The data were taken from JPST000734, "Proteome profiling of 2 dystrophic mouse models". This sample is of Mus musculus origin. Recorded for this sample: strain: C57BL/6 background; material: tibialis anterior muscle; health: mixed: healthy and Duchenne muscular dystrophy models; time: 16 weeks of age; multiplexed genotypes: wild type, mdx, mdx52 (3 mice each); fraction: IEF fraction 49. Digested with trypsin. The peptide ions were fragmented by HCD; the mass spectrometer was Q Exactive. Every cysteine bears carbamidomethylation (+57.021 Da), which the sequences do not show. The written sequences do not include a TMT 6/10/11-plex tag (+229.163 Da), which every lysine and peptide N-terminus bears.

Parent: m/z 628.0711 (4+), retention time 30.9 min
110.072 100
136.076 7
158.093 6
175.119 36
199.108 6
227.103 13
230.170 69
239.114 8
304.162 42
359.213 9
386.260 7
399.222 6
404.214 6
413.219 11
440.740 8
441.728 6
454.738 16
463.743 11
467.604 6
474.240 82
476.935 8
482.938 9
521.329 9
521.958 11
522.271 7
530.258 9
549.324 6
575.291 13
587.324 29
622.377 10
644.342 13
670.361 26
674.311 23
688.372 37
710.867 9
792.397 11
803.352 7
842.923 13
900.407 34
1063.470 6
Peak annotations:
110.072 → Imm-H
136.076 → Imm-Y
158.093 → y1-NH3
175.119 → y1
199.108 → int. PE-CO
227.103 → int. PE
230.170 → cleaved tag
239.114 → int. TH
304.162 → y2
359.213 → b1
404.214 → b5-H2O(2+)
413.219 → b5(2+)
454.738 → b6-H2O(2+)
463.743 → b6(2+)
474.240 → b2
482.938 → b8(3+)
521.329 → int. YK
530.258 → y4
587.324 → b3
622.377 → int. TYK
670.361 → b4-H2O
674.311 → y6
688.372 → b4
710.867 → y10(2+)
792.397 → y11(2+)
803.352 → y7
842.923 → y12(2+)
900.407 → y8
1063.470 → y9
Shortlist:
#1 EDITHTYKYPEGSPEER, very high
Chemical formula: C105[13C]8H171N25[15N]2O37
Calculated mass: 2508.2538 Da
Intensity explained: 88%
Measured neutral mass: 2508.255 Da